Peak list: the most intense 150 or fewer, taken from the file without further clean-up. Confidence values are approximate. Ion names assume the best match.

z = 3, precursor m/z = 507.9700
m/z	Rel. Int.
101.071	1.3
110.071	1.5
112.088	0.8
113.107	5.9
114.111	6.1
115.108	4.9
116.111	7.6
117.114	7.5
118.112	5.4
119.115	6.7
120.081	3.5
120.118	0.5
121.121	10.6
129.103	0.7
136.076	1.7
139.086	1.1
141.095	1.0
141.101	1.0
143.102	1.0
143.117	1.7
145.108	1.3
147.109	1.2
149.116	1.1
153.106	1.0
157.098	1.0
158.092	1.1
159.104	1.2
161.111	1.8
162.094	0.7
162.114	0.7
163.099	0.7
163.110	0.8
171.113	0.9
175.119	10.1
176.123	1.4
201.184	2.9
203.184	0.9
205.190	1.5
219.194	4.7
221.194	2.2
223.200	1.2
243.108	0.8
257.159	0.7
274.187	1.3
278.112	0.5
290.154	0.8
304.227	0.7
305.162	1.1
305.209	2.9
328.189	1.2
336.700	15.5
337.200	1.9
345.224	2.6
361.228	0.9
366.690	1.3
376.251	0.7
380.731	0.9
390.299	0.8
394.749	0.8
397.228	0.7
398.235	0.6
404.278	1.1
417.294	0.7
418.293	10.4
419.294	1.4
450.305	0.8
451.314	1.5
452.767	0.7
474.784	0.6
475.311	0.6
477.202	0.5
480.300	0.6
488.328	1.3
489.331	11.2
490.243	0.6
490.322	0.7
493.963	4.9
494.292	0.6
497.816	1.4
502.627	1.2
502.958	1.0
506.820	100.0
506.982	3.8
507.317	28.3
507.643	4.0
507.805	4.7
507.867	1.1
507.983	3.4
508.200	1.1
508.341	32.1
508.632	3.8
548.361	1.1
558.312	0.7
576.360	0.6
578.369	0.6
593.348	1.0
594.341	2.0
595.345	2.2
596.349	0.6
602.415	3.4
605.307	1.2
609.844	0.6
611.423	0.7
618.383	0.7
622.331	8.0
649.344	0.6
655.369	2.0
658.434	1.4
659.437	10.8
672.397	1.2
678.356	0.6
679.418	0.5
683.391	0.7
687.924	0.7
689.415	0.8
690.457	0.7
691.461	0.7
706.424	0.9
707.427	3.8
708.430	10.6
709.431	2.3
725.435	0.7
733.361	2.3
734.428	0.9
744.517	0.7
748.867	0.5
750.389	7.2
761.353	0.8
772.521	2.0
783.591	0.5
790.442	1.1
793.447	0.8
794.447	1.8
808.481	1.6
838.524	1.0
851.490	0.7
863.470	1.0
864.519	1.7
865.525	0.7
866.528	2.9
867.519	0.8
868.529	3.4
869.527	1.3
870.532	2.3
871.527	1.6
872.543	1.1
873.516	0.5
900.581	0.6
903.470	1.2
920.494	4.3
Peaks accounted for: 101.071 is imm(Q), 112.088 is imm(R-NH3), 113.107 is reporter, 114.111 is reporter, 115.108 is reporter, 116.111 is reporter, 117.114 is reporter, 118.112 is reporter, 119.115 is reporter, 120.118 is reporter, 121.121 is reporter, 136.076 is imm(Y), 158.092 is y1-NH3+, 175.119 is y1+, 176.123 is y1+ iso1, 257.159 is y2-NH3+, 274.187 is y2+, 345.224 is y3+, 390.299 is a1+, 418.293 is b1+, 419.294 is b1+ iso1, 489.331 is b2+, 602.415 is b3+, 605.307 is y5-NH3+, 622.331 is y5+, 659.437 is b4+, 733.361 is y6-NH3+, 750.389 is y6+, 772.521 is b5+, 863.470 is y7+, 900.581 is b6+, 903.470 is y8-NH3+, 920.494 is y8+
ID: (itraq8)-LALGLQNYAVR
Probability: 99%
Formula: C62[13C]7H116N19[15N]O18
Calculated mass: 1520.8982 Da
Bond coverage: 9 of 10
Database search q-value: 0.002
Taxon: Phaeodactylum tricornutum
Neutral mass: 1520.888 Da
Order taken from the database: N7-Y8

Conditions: organism=Phaeodactylum tricornutum. Recorded for this sample: material: cells. Proteins were proteolysed with trypsin. Instrument for these spectra: LTQ Orbitrap Velos.